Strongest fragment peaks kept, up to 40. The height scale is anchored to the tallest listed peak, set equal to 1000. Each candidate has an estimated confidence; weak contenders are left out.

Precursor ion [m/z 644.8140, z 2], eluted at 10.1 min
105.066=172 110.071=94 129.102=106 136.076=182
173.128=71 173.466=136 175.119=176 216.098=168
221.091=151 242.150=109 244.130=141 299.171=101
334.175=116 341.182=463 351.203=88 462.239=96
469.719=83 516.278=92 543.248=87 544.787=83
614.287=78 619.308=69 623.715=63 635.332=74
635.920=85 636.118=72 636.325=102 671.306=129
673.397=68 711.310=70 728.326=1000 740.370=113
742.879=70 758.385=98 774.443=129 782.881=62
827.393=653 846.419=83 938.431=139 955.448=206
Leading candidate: YGLQVGGAAC(cam)HR (confident)
Mods: carbamidomethylation on C10
Theoretical neutral mass: 1287.6142 Da
Explained intensity: 57%
Backbone bonds with an ion: 8 of 11
From protein: Nicotinate-nucleotide pyrophosphorylase [carboxylating] (Qprt, Q91X91)
Organism: Mus musculus
Annotated peaks: y7 728.33, y8 827.39, y9 955.45, imm(Y) 136.08, y1 175.12, b2 221.09, y9-NH3 938.43, y6 671.31, b3 334.18, int LQ 242.15, int GLQ 299.17, b4 462.24, imm(H) 110.07, y4 543.25, y9-NH3++ 469.72, y5 614.29, y7-NH3 711.31

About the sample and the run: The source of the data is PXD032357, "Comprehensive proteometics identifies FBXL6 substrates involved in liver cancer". Derived from Mus musculus. Sample details: material: liver tissue; health: normal tissue. The protease used was trypsin. The instrument in this experiment was Orbitrap Fusion; ions were fragmented by HCD.